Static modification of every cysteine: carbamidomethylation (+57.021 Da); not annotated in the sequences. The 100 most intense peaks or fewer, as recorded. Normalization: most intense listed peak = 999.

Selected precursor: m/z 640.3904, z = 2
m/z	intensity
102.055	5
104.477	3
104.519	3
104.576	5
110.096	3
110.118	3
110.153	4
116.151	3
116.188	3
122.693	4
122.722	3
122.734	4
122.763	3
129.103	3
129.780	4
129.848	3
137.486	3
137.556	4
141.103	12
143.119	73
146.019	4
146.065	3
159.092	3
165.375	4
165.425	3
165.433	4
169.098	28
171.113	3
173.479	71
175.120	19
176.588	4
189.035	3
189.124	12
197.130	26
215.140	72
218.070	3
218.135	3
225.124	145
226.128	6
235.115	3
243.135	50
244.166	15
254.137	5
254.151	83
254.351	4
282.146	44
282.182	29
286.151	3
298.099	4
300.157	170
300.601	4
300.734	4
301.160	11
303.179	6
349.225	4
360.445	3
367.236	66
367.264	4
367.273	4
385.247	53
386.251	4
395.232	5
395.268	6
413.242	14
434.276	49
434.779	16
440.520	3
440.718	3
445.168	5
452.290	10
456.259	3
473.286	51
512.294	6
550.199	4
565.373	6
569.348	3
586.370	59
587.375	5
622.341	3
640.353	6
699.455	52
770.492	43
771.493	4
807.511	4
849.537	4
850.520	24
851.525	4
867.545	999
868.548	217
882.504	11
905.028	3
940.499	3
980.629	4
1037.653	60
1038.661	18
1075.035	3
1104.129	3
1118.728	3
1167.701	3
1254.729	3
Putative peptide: ELGIPAIIGIQR
Estimated probability: 99%
Alternative assignments: n/a
Mass error: +0.2 ppm | Cleavages seen: 9 of 11 | Source protein: Phosphoenolpyruvate synthase (DVU_1833, Q72B07) | Organism: Nitratidesulfovibrio vulgaris | Precursor neutral mass: 1278.766 Da
Matched peaks: 175.120 (y1), 303.179 (y2), 473.286 (y4), 586.370 (y5), 699.455 (y6), 770.492 (y7), 867.545 (y8), 434.276 (y8 2+), 980.629 (y9), 1037.653 (y10), 243.135 (b2), 300.157 (b3), 413.242 (b4), 286.151 (y2-NH3), 456.259 (y4-NH3), 569.348 (y5-NH3), 850.520 (y8-NH3), 225.124 (b2-H2O), 282.146 (b3-H2O), 395.232 (b4-H2O), 102.055 (a1), 215.140 (a2), 385.247 (a4), 141.103 (internal-PA-CO), 143.119 (internal-LG-CO), 169.098 (internal-PA), 171.113 (internal-LG), 282.182 (internal-IPA), 395.268 (internal-IPAI), 452.290 (internal-PAIIG), 565.373 (internal-PAIIGI), 226.128 (b2-H2O 13C), 301.160 (b3 13C), 386.251 (a4 13C), 434.779 (y8 2+ 13C), 587.375 (y5 13C), 771.493 (y7 13C), 851.525 (y8-NH3 13C), 868.548 (y8 13C), 1038.661 (y10 13C)

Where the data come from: Sampled organism(s): Nitratidesulfovibrio vulgaris str. Hildenborough. The sample: strain: Hildenborough DSM 644; material: whole cell pellet; treatment: no sulfamethoxazole; dose: 0 µM; medium: hydrogen, acetate, sulfate; time: day 31, late stationary phase; extract: tryptic digest of crude extract. Digestion was done with trypsin. The spectra come from Orbitrap Fusion, and fragmentation was by HCD.